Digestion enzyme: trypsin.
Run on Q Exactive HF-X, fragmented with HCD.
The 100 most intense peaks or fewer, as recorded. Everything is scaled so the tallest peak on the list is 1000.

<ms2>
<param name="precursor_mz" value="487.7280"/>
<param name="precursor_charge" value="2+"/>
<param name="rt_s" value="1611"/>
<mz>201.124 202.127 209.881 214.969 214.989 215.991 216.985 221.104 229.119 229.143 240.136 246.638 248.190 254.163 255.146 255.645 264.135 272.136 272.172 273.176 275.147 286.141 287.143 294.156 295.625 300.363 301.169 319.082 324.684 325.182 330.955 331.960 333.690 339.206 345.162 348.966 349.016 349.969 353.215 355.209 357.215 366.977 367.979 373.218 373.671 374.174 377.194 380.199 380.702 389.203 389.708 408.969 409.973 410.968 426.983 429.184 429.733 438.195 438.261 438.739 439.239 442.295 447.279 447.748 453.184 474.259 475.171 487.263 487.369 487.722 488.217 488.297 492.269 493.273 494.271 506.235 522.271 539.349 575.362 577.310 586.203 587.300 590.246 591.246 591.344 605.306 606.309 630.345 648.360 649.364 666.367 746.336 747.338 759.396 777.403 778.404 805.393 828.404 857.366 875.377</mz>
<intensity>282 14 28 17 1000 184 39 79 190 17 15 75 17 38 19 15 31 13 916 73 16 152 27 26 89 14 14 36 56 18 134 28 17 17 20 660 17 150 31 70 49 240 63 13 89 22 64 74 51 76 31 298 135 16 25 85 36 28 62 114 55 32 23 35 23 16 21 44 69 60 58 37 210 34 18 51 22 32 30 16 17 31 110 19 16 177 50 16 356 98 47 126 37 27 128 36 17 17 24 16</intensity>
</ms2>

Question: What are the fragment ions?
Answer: 272.172 [y2], 648.360 [y6-H3PO4], 201.124 [a2], 492.269 [y4-H3PO4], 229.119 [b2], 605.306 [b6-H3PO4], 286.141 [b3], 777.403 [y7-H3PO4], 746.336 [y6], 438.739 [precursor-H3PO4 2+], 590.246 [y4], 649.364 [y6-H3PO4 isotope], 295.625 [y4 2+], 373.671 [y6 2+], 429.184 [y7-H2O 2+], 389.203 [y7-H3PO4 2+], 246.638 [y4-H3PO4 2+], 273.176 [y2 isotope], 355.209 [y3-H3PO4], 324.684 [y6-H3PO4 2+], 439.239 [precursor-H3PO4 2+ isotope], 606.309 [b6-H3PO4 isotope], 254.163 [y2-H2O], 747.338 [y6 isotope], 778.404 [y7-H3PO4 isotope], 319.082 [internal HT[+79.9663]], 493.273 [y4-H3PO4 isotope], 389.708 [y7-H3PO4 2+ isotope], 438.195 [y7 2+], 287.143 [b3 isotope], 294.156 [internal GVH], 857.366 [y7-H2O], 453.184 [y3], 522.271 [b5], 374.174 [y6 2+ isotope], 475.171 [internal GVHT[+79.9663]], 345.162 [y5 2+], 255.146 [y2-NH3], 591.246 [y4 isotope], 494.271 [a5], 591.344 [y5-H3PO4], 875.377 [y7], 202.127 [a2 isotope]

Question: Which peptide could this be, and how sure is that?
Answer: VEGVHT[+79.9663]PR
Posterior probability: 99%
Next best: nothing close

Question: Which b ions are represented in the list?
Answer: b2, b3 and b5.